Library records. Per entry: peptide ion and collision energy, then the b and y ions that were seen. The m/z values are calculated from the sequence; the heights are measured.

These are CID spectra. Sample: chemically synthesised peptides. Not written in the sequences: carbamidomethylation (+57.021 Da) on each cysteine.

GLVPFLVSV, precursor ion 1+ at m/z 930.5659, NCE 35
1) Mz:726.4549 | h:100 | annotation:b7
2) Mz:661.3920 | h:87 | annotation:y6
3) Mz:813.4869 | h:66 | annotation:b8
4) Mz:627.3865 | h:37 | annotation:b6
5) Mz:760.4603 | h:7 | annotation:y7
6) Mz:514.3024 | h:5 | annotation:b5
7) Mz:417.2708 | h:2 | annotation:y4

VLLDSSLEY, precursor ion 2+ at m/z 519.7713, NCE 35
1) Mz:857.4615 | h:100 | annotation:b8
2) Mz:511.2399 | h:69 | annotation:y4
3) Mz:182.0812 | h:51 | annotation:y1
4) Mz:728.4189 | h:13 | annotation:b7
5) Mz:311.1237 | h:6 | annotation:y2
6) Mz:424.2078 | h:4 | annotation:y3
7) Mz:615.3348 | h:3 | annotation:b6
8) Mz:441.2708 | h:3 | annotation:b4
9) Mz:826.3829 | h:2 | annotation:y7
10) Mz:528.3028 | h:1 | annotation:b5
11) Mz:598.2719 | h:1 | annotation:y5
12) Mz:213.1598 | h:1 | annotation:b2
13) Mz:326.2438 | h:1 | annotation:b3

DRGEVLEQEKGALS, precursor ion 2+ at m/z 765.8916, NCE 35
1) Mz:799.3945 | h:100 | annotation:b7
2) Mz:708.3781 | h:97 | annotation:y13++
3) Mz:1056.4956 | h:91 | annotation:b9
4) Mz:670.3519 | h:82 | annotation:b6
5) Mz:927.4531 | h:63 | annotation:b8
6) Mz:557.2678 | h:43 | annotation:b5
7) Mz:656.8282 | h:39 | annotation:b12++
8) Mz:713.3702 | h:33 | annotation:b13++
9) Mz:1073.5837 | h:28 | annotation:y10
10) Mz:458.1994 | h:25 | annotation:b4
11) Mz:621.3097 | h:25 | annotation:b11++
12) Mz:1184.5906 | h:25 | annotation:b10
13) Mz:475.2875 | h:15 | annotation:y5
14) Mz:861.4312 | h:9 | annotation:y8
15) Mz:732.3887 | h:9 | annotation:y7
16) Mz:592.7990 | h:8 | annotation:b10++
17) Mz:604.3301 | h:8 | annotation:y6
18) Mz:974.5153 | h:8 | annotation:y9
19) Mz:1259.6478 | h:4 | annotation:y12
20) Mz:329.1568 | h:3 | annotation:b3
21) Mz:272.1353 | h:3 | annotation:b2
22) Mz:464.2302 | h:2 | annotation:b8++
23) Mz:1312.6492 | h:2 | annotation:b12
24) Mz:1241.6121 | h:2 | annotation:b11
25) Mz:630.3275 | h:1 | annotation:y12++
26) Mz:537.2955 | h:1 | annotation:y10++
27) Mz:347.1925 | h:1 | annotation:y4
28) Mz:400.2009 | h:1 | annotation:b7++
29) Mz:1202.6263 | h:1 | annotation:y11
30) Mz:431.2193 | h:1 | annotation:y8++
31) Mz:219.1339 | h:1 | annotation:y2
32) Mz:290.1711 | h:1 | annotation:y3
33) Mz:487.7613 | h:1 | annotation:y9++
34) Mz:1415.7489 | h:1 | annotation:y13

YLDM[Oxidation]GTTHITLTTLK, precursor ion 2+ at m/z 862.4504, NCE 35
1) Mz:724.3767 | h:100 | annotation:y13++
2) Mz:666.8632 | h:97 | annotation:y12++
3) Mz:676.4240 | h:52 | annotation:y6
4) Mz:926.5670 | h:44 | annotation:y8
5) Mz:1048.4768 | h:38 | annotation:b9
6) Mz:1027.6146 | h:37 | annotation:y9
7) Mz:789.3976 | h:31 | annotation:b14++
8) Mz:789.5081 | h:31 | annotation:y7
9) Mz:1185.6837 | h:30 | annotation:y11
10) Mz:780.9187 | h:29 | annotation:y14++
11) Mz:462.2922 | h:22 | annotation:y4
12) Mz:682.3317 | h:20 | annotation:b12++
13) Mz:1262.6085 | h:19 | annotation:b11
14) Mz:798.3339 | h:19 | annotation:b7
15) Mz:1128.6624 | h:16 | annotation:y10
16) Mz:575.2659 | h:15 | annotation:b10++
17) Mz:575.3763 | h:15 | annotation:y5
18) Mz:1149.5245 | h:14 | annotation:b10
19) Mz:935.3928 | h:14 | annotation:b8
20) Mz:1447.7461 | h:13 | annotation:y13
21) Mz:1363.6562 | h:12 | annotation:b12
22) Mz:361.2445 | h:10 | annotation:y3
23) Mz:593.3455 | h:10 | annotation:y11++
24) Mz:1577.7880 | h:9 | annotation:b14
25) Mz:697.2861 | h:9 | annotation:b6
26) Mz:732.8556 | h:9 | annotation:b13++
27) Mz:392.1816 | h:8 | annotation:b3
28) Mz:1464.7039 | h:6 | annotation:b13
29) Mz:514.3110 | h:5 | annotation:y9++
30) Mz:1332.7191 | h:5 | annotation:y12
31) Mz:539.2170 | h:5 | annotation:b4
32) Mz:463.7871 | h:4 | annotation:y8++
33) Mz:395.2577 | h:3 | annotation:y7++
34) Mz:260.1969 | h:2 | annotation:y2
35) Mz:277.1547 | h:2 | annotation:b2
36) Mz:468.2000 | h:2 | annotation:b8++